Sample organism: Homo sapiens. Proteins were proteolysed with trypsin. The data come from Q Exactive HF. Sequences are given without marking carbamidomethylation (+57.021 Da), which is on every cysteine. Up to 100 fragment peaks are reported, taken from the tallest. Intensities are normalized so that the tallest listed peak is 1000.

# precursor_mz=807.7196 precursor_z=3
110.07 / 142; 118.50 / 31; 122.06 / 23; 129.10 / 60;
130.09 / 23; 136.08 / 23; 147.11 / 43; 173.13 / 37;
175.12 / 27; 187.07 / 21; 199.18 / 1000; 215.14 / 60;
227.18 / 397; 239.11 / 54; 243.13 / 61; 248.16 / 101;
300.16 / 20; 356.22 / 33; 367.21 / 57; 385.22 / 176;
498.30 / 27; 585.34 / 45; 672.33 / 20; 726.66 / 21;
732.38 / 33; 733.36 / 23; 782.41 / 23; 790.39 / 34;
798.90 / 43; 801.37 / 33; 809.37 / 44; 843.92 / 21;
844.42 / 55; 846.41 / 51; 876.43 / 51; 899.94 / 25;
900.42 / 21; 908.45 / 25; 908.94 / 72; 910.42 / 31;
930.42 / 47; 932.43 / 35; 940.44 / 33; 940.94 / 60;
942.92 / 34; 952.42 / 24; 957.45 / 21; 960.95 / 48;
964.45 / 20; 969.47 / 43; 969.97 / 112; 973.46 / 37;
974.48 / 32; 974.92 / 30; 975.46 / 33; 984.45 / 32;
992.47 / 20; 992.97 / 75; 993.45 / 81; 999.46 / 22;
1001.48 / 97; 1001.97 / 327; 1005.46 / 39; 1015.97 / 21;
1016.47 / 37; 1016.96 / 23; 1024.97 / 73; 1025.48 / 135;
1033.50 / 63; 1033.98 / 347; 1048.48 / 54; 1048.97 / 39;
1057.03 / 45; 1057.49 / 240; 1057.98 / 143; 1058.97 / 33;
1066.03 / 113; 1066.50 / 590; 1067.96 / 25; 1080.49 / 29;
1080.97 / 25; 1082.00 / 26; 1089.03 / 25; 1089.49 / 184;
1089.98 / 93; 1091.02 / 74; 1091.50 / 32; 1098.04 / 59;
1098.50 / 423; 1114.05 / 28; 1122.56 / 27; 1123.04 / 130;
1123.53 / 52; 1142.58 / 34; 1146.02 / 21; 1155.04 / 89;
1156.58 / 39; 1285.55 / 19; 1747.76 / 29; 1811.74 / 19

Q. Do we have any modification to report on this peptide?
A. Yes. Reportable: oxidation on M13 and oxidation on M16.

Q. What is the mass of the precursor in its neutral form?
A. 2420.137 Da; that is (m/z − 1.00728) times 3.

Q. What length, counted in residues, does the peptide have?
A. 21 amino acid residues.

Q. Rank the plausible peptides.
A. LLEGEESRLESGM(ox)QNM(ox)SIHTK
Confidence in the match: 0.99
Other possibilities: none in contention

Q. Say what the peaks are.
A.
mz,ion
110.07,imm H
129.10,y1-H2O
130.09,y1-NH3
147.11,y1
199.18,a2
227.18,b2
248.16,y2
300.16,int. LEG
356.22,b3
367.21,y3-H2O
385.22,y3
498.30,y4
585.34,y5
732.38,y6
782.41,y7-CH4SO
846.41,y7
940.44,y16(2+)
940.94,y16(2+)+i
957.45,y8-NH3
974.48,y8
1146.02,y20-NH3(2+)
1156.58,b10